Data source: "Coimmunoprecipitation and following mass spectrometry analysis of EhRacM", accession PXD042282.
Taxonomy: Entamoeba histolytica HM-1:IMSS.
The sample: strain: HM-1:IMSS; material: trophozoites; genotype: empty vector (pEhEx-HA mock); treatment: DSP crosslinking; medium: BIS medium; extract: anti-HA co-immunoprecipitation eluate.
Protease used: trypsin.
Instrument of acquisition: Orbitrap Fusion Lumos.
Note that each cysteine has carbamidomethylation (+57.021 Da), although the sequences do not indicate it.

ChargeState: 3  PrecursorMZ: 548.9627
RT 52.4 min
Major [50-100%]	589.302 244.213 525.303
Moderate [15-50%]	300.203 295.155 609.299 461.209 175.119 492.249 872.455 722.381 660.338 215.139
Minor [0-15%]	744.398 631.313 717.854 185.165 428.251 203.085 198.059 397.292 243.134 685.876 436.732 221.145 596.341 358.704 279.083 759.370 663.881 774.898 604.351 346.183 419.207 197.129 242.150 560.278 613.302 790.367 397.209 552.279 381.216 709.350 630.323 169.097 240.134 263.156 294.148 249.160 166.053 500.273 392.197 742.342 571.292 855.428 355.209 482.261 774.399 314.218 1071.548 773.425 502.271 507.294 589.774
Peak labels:
294.148,y2 +M(+15.99)K
492.249,y4 +PT
589.302,y5 +P
295.155,y5^2+
660.338,y6 +A
773.425,y7 +L
243.134,b2 +LE
500.273,b4 +KE
631.313,b5 +M
744.398,b6 +I
872.455,b7 +Q
436.732,b7^2+
428.251,y4-CH4SO
525.303,y5-CH4SO
571.292,y5-H2O
263.156,y5-CH4SO^2+
596.341,y6-CH4SO
482.261,b4-H2O
613.302,b5-H2O
855.428,b7-NH3
215.139,a2
502.271,int KEMI
Candidates:
1) LEKEMIQLAPPTM(+15.99)K - near certain
PTMs: oxidation on M13; Formula: C72H125N17O22S2; Mass error: +2.2 ppm; Share of listed intensity explained: 47%; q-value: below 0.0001; Residues the ladder does not order: L1-E2, K3-E4, P11-T12, M13-K14